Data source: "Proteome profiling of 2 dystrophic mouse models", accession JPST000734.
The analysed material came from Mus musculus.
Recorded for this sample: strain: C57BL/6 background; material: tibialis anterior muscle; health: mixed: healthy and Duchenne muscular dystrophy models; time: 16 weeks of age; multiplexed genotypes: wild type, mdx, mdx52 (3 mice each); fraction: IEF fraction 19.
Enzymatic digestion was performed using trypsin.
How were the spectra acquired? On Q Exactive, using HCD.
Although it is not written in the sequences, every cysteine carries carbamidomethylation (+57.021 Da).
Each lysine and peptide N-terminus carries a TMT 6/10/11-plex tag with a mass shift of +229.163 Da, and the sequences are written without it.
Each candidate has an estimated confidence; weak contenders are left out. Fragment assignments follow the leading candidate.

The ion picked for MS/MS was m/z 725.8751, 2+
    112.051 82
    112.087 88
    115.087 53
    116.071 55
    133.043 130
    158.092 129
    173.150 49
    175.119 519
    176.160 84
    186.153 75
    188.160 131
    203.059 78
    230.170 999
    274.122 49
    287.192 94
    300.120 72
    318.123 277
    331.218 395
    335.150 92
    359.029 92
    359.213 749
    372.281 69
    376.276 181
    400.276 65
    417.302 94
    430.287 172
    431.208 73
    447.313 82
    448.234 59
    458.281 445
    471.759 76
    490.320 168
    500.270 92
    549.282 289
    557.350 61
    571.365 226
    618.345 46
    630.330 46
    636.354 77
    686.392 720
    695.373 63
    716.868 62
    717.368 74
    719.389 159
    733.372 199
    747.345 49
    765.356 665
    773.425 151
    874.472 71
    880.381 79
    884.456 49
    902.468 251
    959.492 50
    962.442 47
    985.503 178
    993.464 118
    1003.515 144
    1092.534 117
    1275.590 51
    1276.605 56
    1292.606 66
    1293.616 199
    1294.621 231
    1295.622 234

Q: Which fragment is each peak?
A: 175.12 = y1 +R, 335.15 = y2 +C, 448.23 = y3 +L, 549.28 = y4 +T, 765.36 = y6 +SE, 880.38 = y7 +D, 993.46 = y8 +L, 1092.53 = y9 +V, 359.21 = b1 +E, 458.28 = b2 +V, 571.37 = b3 +L, 686.39 = b4 +D, 773.43 = b5 +S, 902.47 = b6 +E, 1003.52 = b7 +T, 158.09 = y1-NH3, 318.12 = y2-NH3, 431.21 = y3-NH3, 747.35 = y6-H2O, 884.46 = b6-H2O, 985.50 = b7-H2O, 331.22 = a1, 430.29 = a2, 874.47 = a6, 716.87 = parent-H2O^2+, 717.37 = parent-NH3^2+, 274.12 = internal-LC, 112.09 = Imm-R-NH3, 133.04 = Imm-C(cam), 230.17 = cleaved tag

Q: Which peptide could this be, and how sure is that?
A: EVLDSETLCR
Assignment confidence: very strong
Other candidates: none in contention